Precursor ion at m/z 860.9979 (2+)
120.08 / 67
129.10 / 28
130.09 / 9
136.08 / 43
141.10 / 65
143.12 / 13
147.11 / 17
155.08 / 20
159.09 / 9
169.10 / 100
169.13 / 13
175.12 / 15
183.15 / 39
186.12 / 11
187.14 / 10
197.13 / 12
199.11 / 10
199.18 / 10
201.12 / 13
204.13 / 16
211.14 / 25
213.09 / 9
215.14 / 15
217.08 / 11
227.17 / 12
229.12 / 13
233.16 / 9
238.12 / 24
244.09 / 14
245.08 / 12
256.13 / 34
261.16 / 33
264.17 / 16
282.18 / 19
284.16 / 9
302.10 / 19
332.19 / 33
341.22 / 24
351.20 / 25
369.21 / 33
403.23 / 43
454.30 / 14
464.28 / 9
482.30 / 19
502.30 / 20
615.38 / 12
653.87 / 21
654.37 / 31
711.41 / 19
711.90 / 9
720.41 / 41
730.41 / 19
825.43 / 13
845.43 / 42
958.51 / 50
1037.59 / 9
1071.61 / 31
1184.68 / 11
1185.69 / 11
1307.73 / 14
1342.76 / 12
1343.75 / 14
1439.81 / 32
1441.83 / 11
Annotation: 129.10 y1-H2O | 130.09 y1-NH3 | 141.10 a2 | 147.11 y1 | 155.08 internal-PG | 169.10 b2 | 183.15 internal-PL-CO | 186.12 y2-H2O | 187.14 internal-TL-CO | 197.13 internal-TL-H2O | 199.18 internal-LL-CO | 201.12 internal-LD-CO | 204.13 y2 | 211.14 internal-PL | 215.14 internal-TL | 227.17 internal-LL | 229.12 internal-LD | 238.12 internal-PGT-H2O | 256.13 internal-PGT | 261.16 y3 | 264.17 b3-H2O | 282.18 b3 | 332.19 y4 | 369.21 internal-LPGT | 403.23 y5 | 482.30 internal-PGTLL | 502.30 y6 | 615.38 y7 | 711.90 y15-NH3²⁺ | 720.41 y15²⁺ | 730.41 y8 | 845.43 y9 | 958.51 y10 | 1071.61 y11 | 1184.68 y12 | 1185.69 y12+i | 1342.76 y14 | 1343.75 y14+i | 1439.81 y15
Call: APLPGTLLLDDIVAAGGK - 99%
Elemental formula: C78H133N19O24
Share of listed intensity explained: 69%
Bond coverage: 15 of 17
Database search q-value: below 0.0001
Protein: Medium-chain acyl-CoA ligase ACSF2, mitochondrial (Acsf2, Q8VCW8)
Position in protein: 221-238
Taxon: Mus musculus
Measured neutral mass: 1719.981 Da
Termini: one end was not made by the enzyme
Stretches of unproven order: A1-P2, G5-T6

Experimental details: The sample was obtained from Mus musculus. The sample: material: kidney mitochondrial membranes; genotype: Ndufs4 knockout (-/-); health: Leigh syndrome model; time: age 4-5 weeks. Protease for the digest: trypsin. Measured on Q Exactive HF (HCD).